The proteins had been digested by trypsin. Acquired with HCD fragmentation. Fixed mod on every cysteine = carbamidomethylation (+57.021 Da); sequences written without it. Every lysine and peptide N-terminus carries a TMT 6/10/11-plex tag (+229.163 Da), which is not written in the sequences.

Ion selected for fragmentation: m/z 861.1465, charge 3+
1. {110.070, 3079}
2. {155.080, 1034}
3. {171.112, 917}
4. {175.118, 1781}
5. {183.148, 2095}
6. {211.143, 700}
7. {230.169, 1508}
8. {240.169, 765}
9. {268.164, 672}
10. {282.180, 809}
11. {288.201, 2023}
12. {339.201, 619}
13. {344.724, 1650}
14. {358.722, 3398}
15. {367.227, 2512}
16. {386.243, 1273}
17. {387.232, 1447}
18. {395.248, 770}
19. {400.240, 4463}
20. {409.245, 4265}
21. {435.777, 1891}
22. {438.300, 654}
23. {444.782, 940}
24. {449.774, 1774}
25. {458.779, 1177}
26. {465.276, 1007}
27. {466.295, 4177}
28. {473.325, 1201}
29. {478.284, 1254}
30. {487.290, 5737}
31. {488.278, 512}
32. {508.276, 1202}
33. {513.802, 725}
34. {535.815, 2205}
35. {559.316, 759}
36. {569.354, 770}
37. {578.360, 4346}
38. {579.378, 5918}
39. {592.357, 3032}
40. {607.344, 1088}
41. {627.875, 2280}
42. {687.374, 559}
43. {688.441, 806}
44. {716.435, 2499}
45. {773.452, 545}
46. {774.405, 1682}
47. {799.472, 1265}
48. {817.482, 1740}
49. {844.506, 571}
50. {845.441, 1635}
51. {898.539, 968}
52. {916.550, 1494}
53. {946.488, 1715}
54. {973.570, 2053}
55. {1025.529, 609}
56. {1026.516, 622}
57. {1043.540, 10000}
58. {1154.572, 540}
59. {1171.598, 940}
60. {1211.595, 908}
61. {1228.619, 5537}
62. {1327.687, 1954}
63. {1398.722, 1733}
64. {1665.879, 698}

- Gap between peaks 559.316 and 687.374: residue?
  Observed difference: 128.058. Matching residue: glutamine (Q). Residue mass: 128.059.

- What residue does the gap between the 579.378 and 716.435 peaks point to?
  The gap amounts to 137.057; the matching residue is histidine (H) at residue mass 137.059.

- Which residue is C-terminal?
  It is arginine (R).

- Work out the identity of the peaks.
  175.12 → y(1) +R
288.20 → y(2) +L
488.28 → y(4) +AE
559.32 → y(5) +A
687.37 → y(6) +Q
774.41 → y(7) +S
845.44 → y(8) +A
946.49 → y(9) +T
1043.54 → y(10) +P
1171.60 → y(11) +Q
1228.62 → y(12) +G
1327.69 → y(13) +V
1398.72 → y(14) +A
1665.88 → y(17) +GPI
367.23 → b(1) +H
466.30 → b(2) +V
579.38 → b(3) +I
716.44 → b(4) +H
358.72 → b(4)²⁺
817.48 → b(5) +T
409.25 → b(5)²⁺
916.55 → b(6) +V
458.78 → b(6)²⁺
973.57 → b(7) +G
487.29 → b(7)²⁺
535.82 → b(8)²⁺ +P
592.36 → b(9)²⁺ +I
627.88 → b(10)²⁺ +A
1025.53 → y(10)-H2O
1026.52 → y(10)-NH3
1154.57 → y(11)-NH3
1211.60 → y(12)-NH3
799.47 → b(5)-H2O
400.24 → b(5)-H2O²⁺
898.54 → b(6)-H2O
449.77 → b(6)-H2O²⁺
478.28 → b(7)-H2O²⁺
438.30 → a(2)
688.44 → a(4)
155.08 → int. GP
171.11 → int. AV
183.15 → int. PI-CO
211.14 → int. PI
268.16 → int. GPI
282.18 → int. PIA
339.20 → int. GPIA
110.07 → immonium H
230.17 → intact tag

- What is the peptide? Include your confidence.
  HVIHTVGPIAVGQPTASQAAELR
Reliability: 0.99
Other contenders: none

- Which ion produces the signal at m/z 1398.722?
  Assignment for m/z 1398.722: y(14), i.e. the last 14 residues (AVGQPTASQAAELR), charge 1+.

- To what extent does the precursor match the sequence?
  From the calculated m/z, 861.1519, an error of -6.3 ppm follows.

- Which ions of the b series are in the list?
  b1, b2, b3, b4, b5, b6, b7, b8, b9 and b10.

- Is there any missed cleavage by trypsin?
  Zero.